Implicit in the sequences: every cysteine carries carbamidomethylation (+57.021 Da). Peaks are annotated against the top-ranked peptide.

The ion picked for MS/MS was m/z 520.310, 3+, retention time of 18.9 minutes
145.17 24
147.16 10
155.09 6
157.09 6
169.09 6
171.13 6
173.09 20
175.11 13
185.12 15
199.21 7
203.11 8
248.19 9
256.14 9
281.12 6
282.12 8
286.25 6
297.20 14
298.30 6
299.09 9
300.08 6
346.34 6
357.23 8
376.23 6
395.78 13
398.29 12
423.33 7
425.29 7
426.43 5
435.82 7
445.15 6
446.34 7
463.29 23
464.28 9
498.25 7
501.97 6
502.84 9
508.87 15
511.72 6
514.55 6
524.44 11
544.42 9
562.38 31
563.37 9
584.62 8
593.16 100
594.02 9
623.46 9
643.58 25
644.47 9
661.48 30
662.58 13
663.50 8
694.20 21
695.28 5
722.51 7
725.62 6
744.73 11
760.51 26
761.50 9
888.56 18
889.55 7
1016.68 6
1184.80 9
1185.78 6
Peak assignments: 145.17 a2, 147.16 y1, 155.09 b2-H2O, 173.09 b2, 248.19 y2, 256.14 b3-H2O, 297.20 y8^3, 357.23 b4-H2O, 376.23 y3, 435.82 y8-H2O^2, 446.34 y4-NH3, 463.29 y4, 464.28 y4+i, 508.87 y9^2, 514.55 precursor-H2O^3, 544.42 y10^2, 562.38 y5, 563.37 y5+i, 593.16 y11^2, 643.58 y12^2, 661.48 y6, 662.58 y6+i, 694.20 y13^2, 744.73 y14^2, 760.51 y7, 761.50 y7+i, 888.56 y8, 889.55 y8+i, 1016.68 y9, 1184.80 y11, 1185.78 y11+i
Putative peptide: ATTTPAKKVVVSQTK, firm, 99%
PTMs: none | Monoisotopic mass: 1557.9090 Da | Share of listed intensity explained: 66% | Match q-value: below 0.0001

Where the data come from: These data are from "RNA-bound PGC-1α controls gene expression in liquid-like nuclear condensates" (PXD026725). The biological material was derived from Mus musculus. The proteins underwent trypsin digestion. Expect fragment mass errors of up to 0.5 m/z.